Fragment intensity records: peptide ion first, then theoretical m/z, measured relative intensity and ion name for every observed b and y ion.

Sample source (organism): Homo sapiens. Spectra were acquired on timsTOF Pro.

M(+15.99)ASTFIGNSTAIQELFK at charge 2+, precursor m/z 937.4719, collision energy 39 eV
219.080 [71] "b2"
294.181 [40] "y2"
306.112 [32] "b3"
407.159 [67] "b4"
407.265 [36] "y3"
536.308 [8] "y4"
554.228 [100] "b5"
664.366 [49] "y5"
667.312 [69] "b6"
724.333 [63] "b7"
777.451 [11] "y6"
838.376 [18] "b8"
848.488 [30] "y7"
925.408 [48] "b9"
949.535 [40] "y8"
1026.456 [21] "b10"
1036.567 [26] "y9"
1097.493 [11] "b11"
1150.610 [15] "y10"
1207.632 [54] "y11"
1210.577 [12] "b12"
1320.716 [43] "y12"
1338.636 [7] "b13"
1467.784 [34] "y13"
1568.832 [11] "y14"

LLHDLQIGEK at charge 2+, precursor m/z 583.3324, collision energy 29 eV
333.177 [55] "y3"
364.234 [67] "b3"
446.261 [100] "y4"
592.345 [53] "b5"
687.404 [40] "y6"
720.404 [62] "b6"
802.430 [66] "y7"
833.488 [65] "b7"
939.489 [44] "y8"
1052.573 [44] "y9"

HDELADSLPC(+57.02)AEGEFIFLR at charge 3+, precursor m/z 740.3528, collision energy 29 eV
382.136 [10] "b3"
435.271 [32] "y3"
495.220 [43] "b4"
505.769 [55] "y8^2"
548.355 [51] "y4"
566.257 [43] "b5"
569.745 [51] "b10^2"
605.264 [29] "b11^2"
669.785 [56] "b12^2"
669.829 [100] "y11^2"
681.284 [31] "b6"
695.424 [27] "y5"
762.817 [38] "b14^2"
768.316 [65] "b7"
824.466 [16] "y6"
881.400 [26] "b8"
881.488 [50] "y7"
978.453 [39] "b9"
1010.531 [86] "y8"
1081.568 [30] "y9"
1138.483 [42] "b10"
1241.598 [13] "y10"
1338.651 [22] "y11"

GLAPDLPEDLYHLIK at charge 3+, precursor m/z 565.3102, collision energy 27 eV
242.150 [13] "b3"
260.197 [20] "y2"
337.205 [17] "y5^2"
373.281 [34] "y3"
393.747 [43] "y6^2"
451.261 [1] "y7^2"
454.230 [7] "b5"
510.340 [32] "y4"
564.308 [65] "y9^2"
567.314 [9] "b6"
620.850 [31] "y10^2"
673.403 [12] "y5"
678.364 [14] "y11^2"
717.867 [3] "b13^2"
726.890 [100] "y12^2"
762.409 [50] "y13^2"
774.409 [7] "b14^2"
786.487 [18] "y6"
901.514 [13] "y7"
908.436 [8] "b9"
1030.557 [11] "y8"
1127.609 [49] "y9"
1240.694 [11] "y10"
1355.721 [7] "y11"

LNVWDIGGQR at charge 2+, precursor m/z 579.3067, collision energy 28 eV
228.134 [23] "b2"
303.178 [42] "y2"
327.203 [54] "b3"
360.199 [60] "y3"
417.220 [29] "y4"
513.282 [87] "b4"
530.305 [100] "y5"
628.309 [44] "b5"
645.331 [24] "y6"
741.393 [29] "b6"
798.414 [32] "b7"
831.411 [37] "y7"
930.479 [57] "y8"
1044.522 [29] "y9"